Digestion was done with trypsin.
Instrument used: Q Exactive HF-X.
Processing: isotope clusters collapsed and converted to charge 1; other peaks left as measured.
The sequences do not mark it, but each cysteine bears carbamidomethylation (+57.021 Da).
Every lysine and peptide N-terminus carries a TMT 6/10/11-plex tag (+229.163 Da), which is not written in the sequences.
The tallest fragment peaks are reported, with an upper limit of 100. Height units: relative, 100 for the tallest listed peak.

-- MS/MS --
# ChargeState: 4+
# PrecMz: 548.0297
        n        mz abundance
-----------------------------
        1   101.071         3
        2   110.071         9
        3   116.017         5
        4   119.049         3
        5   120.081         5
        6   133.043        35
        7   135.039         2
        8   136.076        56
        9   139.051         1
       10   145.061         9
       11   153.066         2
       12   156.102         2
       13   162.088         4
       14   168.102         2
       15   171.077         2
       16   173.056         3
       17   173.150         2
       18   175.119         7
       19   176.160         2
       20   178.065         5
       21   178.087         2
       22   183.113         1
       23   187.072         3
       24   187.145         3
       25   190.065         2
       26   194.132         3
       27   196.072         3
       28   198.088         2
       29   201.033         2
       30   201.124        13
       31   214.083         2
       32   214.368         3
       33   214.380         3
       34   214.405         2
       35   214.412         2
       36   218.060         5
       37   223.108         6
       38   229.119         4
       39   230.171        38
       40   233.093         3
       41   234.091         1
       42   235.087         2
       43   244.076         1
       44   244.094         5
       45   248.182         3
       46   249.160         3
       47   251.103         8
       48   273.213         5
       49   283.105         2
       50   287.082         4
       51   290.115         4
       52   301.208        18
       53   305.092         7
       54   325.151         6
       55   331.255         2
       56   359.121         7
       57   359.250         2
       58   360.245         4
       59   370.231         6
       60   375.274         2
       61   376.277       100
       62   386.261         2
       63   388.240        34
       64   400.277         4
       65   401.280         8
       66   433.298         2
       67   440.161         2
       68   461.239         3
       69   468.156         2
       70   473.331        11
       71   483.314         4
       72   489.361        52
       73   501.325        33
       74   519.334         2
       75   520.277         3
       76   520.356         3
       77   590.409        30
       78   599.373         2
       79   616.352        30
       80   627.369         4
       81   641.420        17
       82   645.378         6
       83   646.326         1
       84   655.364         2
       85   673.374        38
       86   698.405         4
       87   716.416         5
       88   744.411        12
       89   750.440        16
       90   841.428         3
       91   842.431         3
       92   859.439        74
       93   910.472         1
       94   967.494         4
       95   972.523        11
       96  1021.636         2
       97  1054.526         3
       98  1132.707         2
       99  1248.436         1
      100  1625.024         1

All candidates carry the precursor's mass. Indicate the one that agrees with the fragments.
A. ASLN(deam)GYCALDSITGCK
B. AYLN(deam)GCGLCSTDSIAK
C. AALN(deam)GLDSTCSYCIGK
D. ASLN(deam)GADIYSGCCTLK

D
Ion matches (b and y): 6 for A, 2 for B, 4 for C and 15 for D.

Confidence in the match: secure, 99%
Peaks accounted for:
376.277,y1+
859.439,b7+
136.076,immonium Y
489.361,y2+
230.171,intact tag
673.374,b5+
133.043,immonium C(cam)
388.240,b2+
501.325,b3+
616.352,b4+
590.409,y3+
301.208,b1+
750.440,y4+
201.124,int(SL)
744.411,b6+
473.331,a3+
972.523,b8+
145.061,int(SG)
251.103,int(YS)
305.092,int(SGC)
359.121,int(N(deam)GAD)
223.108,int(YS-CO)
645.378,a5+
370.231,b2-H2O+
716.416,a6+
273.213,a1+
244.094,int(N(deam)GA)
218.060,int(GC)
360.245,a2+
229.119,int(LN(deam))
483.314,b3-H2O+
287.082,int(SGC-H2O)
967.494,y6+
173.056,int(N(deam)G)
233.093,int(YS-H2O)
841.428,b7-H2O+
187.072,int(AD)
1054.526,y7+
190.065,int(GC-CO)
468.156,int(YSGC)
655.364,b5-H2O+
359.250,y1-NH3+
183.113,int(SL-H2O)
910.472,y5+